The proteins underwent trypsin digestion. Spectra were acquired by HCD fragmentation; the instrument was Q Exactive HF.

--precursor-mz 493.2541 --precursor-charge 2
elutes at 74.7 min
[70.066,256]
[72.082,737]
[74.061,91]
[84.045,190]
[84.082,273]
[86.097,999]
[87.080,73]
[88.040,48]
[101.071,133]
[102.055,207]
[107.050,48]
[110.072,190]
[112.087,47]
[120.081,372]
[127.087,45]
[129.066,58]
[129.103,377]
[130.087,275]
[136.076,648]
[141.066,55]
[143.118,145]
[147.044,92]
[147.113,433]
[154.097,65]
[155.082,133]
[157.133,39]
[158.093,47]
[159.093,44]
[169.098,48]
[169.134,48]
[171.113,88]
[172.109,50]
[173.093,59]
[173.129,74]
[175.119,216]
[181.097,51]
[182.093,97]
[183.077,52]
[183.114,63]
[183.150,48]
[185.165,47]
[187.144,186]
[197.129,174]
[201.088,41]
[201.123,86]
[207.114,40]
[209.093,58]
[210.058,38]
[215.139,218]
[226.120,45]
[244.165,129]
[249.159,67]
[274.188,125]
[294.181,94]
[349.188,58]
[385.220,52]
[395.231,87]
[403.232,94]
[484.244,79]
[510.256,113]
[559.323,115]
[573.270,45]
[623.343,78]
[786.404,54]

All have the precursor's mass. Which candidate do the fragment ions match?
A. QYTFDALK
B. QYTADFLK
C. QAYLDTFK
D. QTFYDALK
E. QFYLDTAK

Which one? C, QAYLDTFK. Counting the matched b and y ions gives 1 for A, 1 for B, 6 for C, 1 for D and 1 for E.

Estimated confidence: 99%
Peak assignments:
147.11 y1+
294.18 y2+
395.23 y3+
510.26 y4+
623.34 y5+
786.40 y6+
129.10 y1-H2O+
130.09 y1-NH3+
182.09 b2-H2O+
183.08 b2-NH3+
573.27 b5-H2O+
101.07 a1+
172.11 a2+
484.24 parent-H2O++
74.06 Imm-T
84.05 Imm-Q-NH3
84.08 Imm-K-NH3
86.10 Imm-L/I
88.04 Imm-D
120.08 Imm-F
136.08 Imm-Y